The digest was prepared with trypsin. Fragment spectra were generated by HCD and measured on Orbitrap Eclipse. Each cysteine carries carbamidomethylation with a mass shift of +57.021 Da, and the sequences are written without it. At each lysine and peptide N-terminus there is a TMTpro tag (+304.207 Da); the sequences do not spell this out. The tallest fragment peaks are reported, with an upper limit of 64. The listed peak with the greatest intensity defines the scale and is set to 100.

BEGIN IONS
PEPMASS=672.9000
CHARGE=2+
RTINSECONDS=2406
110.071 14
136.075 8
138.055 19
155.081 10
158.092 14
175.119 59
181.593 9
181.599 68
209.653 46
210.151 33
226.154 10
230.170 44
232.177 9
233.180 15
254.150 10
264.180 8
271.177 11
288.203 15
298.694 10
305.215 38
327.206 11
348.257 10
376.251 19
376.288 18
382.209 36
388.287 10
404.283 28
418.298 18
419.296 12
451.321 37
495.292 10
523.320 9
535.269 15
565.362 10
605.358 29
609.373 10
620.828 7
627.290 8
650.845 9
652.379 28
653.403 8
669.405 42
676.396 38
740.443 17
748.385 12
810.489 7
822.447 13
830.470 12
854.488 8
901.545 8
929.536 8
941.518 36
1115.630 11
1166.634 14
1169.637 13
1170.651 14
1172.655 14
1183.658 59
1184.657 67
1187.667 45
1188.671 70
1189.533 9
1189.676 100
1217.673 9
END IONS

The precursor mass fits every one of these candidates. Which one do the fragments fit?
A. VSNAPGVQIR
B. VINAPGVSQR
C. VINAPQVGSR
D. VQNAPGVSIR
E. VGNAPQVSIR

Best fit: A
Matched b and y ion counts: 11 for A, 4 for B, 4 for C, 5 for D and 5 for E.

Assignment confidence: 99%
Matched peaks:
175.12  y1
288.20  y2
669.41  y6
740.44  y7
854.49  y8
941.52  y9
404.28  b1
605.36  b3
676.40  b4
830.47  b6
929.54  b7
158.09  y1-NH3
271.18  y2-NH3
652.38  y6-NH3
376.29  a1
901.55  a7
254.15  PGV internal
382.21  PGVQ internal
495.29  PGVQI internal
305.22  intact tag